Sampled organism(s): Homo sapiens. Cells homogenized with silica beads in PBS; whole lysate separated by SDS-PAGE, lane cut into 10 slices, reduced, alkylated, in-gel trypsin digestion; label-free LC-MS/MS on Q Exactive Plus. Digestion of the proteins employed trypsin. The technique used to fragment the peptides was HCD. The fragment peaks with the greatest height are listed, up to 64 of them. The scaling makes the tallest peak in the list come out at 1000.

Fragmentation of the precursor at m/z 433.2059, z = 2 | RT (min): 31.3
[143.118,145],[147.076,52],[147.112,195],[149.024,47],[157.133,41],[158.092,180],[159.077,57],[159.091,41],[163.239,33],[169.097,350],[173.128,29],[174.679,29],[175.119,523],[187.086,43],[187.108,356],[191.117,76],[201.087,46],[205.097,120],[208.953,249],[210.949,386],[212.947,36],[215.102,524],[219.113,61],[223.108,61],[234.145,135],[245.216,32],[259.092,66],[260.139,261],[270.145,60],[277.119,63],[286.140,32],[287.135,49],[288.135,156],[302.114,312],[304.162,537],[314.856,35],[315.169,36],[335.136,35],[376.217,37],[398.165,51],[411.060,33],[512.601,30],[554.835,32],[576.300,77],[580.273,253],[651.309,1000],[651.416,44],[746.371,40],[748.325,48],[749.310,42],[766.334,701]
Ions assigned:
- y1 +R, 175.12
- y2 +E, 304.16
- y4 +FE, 580.27
- y5 +A, 651.31
- y6 +D, 766.33
- b2 +VD, 215.10
- b3 +A, 286.14
- y1-NH3, 158.09
- y2-NH3, 287.14
- y6-H2O, 748.33
- y6-NH3, 749.31
- a2, 187.11
- int(AF-CO), 191.12
- int(AF), 219.11
- int(EE), 259.09
- int(FE), 277.12
Best candidate: VDAFEER
Confidence in the match: secure, 98%
Monoisotopic mass: 864.3977 Da | Precursor mass error: -0.6 ppm | Explained intensity: 57% | Cleavages seen: 5 of 6 | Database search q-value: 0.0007 | From protein: Thiopurine S-methyltransferase (TPMT, P51580) | Protein positions: 220-226